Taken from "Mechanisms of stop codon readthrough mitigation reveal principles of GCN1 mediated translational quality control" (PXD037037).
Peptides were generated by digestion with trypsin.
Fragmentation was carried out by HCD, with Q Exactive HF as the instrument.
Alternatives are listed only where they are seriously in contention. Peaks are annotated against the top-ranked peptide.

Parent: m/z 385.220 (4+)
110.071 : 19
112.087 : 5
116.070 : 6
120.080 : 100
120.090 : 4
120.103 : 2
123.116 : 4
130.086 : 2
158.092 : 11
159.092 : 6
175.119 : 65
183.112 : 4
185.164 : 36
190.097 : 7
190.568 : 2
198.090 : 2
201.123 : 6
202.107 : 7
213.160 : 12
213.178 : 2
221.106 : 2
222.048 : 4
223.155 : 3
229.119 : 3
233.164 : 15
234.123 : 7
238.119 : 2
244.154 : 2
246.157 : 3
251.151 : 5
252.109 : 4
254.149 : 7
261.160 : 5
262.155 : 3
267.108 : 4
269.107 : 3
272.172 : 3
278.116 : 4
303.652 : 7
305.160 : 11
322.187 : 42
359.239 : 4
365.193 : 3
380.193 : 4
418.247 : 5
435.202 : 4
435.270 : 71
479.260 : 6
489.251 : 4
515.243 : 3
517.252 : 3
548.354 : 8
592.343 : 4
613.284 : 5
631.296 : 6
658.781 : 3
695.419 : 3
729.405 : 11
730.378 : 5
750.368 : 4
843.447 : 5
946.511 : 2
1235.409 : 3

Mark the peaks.
175.119 y1, 322.187 y2, 435.270 y3, 548.354 y4, 695.419 y5, 213.160 b2, 479.260 b4, 592.343 b5, 729.405 b6, 843.447 b7, 158.092 y1-NH3, 305.160 y2-NH3, 418.247 y3-NH3, 185.164 a2, 201.123 internal-VE-CO, 223.155 internal-HL-CO, 229.119 internal-VE, 233.164 internal-FI-CO, 251.151 internal-HL, 252.109 internal-HN, 261.160 internal-FI, 267.108 internal-EH, 365.193 internal-LHN, 380.193 internal-EHL, 517.252 internal-EHLH, 110.071 imm(H), 112.087 imm(R-NH3), 120.080 imm(F)

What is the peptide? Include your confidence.
LVEHLHNFILFR
How sure: secure
Other possibilities: none

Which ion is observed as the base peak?
The ion imm(F) gives the peak at m/z 120.080; it corresponds to the immonium ion of phenylalanine.

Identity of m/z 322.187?
That peak, m/z 322.187, is y2: the last 2 residues (FR), charge 1+.

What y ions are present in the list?
y1, y2, y3, y4 and y5.

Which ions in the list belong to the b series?
b2, b4, b5, b6 and b7.